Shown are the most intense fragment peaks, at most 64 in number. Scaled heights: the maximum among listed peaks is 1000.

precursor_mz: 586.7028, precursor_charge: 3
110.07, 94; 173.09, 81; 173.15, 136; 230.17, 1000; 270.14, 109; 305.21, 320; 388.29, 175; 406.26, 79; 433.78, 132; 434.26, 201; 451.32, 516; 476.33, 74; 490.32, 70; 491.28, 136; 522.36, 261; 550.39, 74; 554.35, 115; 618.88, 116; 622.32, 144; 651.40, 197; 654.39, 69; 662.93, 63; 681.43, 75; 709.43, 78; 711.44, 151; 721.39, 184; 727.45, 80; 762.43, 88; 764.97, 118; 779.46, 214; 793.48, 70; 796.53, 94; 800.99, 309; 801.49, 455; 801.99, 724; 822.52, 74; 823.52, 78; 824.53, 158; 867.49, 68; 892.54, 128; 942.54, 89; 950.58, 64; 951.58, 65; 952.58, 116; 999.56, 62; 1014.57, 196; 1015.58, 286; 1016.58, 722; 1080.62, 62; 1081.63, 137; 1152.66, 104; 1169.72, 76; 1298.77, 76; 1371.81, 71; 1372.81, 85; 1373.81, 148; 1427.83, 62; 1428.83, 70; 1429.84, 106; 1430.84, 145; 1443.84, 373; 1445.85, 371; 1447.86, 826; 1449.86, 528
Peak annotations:
y1	451.32
y2	522.36
y3	651.40
y4	779.46
y5	892.54
y6^2+	662.93
b1	434.26
b2^2+	433.78
b3^2+	490.32
b4^2+	554.35
b5^2+	618.88
b6^2+	654.39
y4-17	762.43
a1	406.26
whole tag	305.21
Putative peptide: [+304.2071]-EK[+304.2071]IQEAK[+304.2071] (confidence 99%)
PTMs: a TMTpro tag on the N-terminus, a TMTpro tag on K2 and a TMTpro tag on K7 | Chemical formula: C60[13C]21H139N13[15N]6O22 | Theoretical neutral mass: 1757.0869 Da | Bonds covered: 6 of 6 | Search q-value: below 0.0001 | Organism: Homo sapiens | Neutral mass: 1757.087 Da | Residues the ladder does not order: none

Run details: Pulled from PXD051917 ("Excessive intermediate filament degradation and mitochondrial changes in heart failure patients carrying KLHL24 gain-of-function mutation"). The sample was sourced from Homo sapiens. The protease used was trypsin. For these measurements the instrument was Orbitrap Exploris 480 and fragmentation was done by HCD.